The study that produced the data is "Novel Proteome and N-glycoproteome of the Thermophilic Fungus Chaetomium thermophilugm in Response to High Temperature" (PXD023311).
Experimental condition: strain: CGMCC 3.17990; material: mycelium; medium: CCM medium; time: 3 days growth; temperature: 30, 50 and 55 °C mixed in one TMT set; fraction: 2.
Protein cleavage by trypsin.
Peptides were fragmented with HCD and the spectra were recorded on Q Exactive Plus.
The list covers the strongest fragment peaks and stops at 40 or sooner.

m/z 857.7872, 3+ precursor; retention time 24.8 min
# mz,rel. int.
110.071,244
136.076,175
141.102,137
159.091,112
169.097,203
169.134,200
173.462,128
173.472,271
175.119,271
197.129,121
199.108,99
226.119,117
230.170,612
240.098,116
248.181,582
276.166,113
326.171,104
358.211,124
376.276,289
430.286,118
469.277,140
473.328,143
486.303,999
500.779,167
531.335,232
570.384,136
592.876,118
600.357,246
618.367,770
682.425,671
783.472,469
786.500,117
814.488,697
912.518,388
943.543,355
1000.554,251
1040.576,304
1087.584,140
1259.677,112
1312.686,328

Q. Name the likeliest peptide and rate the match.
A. {"(tmt)-SITSPVEGSTAGSQQETPVPLTR": "99%"}

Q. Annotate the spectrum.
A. [(175.119, "y1"), (276.166, "y2"), (486.303, "y4"), (682.425, "y6"), (783.472, "y7"), (912.518, "y8"), (1040.576, "y9"), (1312.686, "y12"), (430.286, "b2"), (531.335, "b3"), (618.367, "b4"), (814.488, "b6"), (1000.554, "b8"), (1087.584, "b9"), (1259.677, "b11"), (469.277, "y4-NH3"), (600.357, "b4-H2O"), (169.134, "int. PV-CO"), (197.129, "int. PV"), (199.108, "int. TP"), (326.171, "int. PVE"), (230.170, "tag ion")]

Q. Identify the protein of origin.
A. Dihydrolipoamide acetyltransferase component of pyruvate dehydrogenase complex (CTHT_0009610, G0S0D3, Chaetomium thermophilum), residues 251 to 273.

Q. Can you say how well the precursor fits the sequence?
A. The m/z should be 857.7870 in theory, so the error is +0.3 ppm.

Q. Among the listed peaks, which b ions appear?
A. b2, b3, b4, b6, b8, b9 and b11.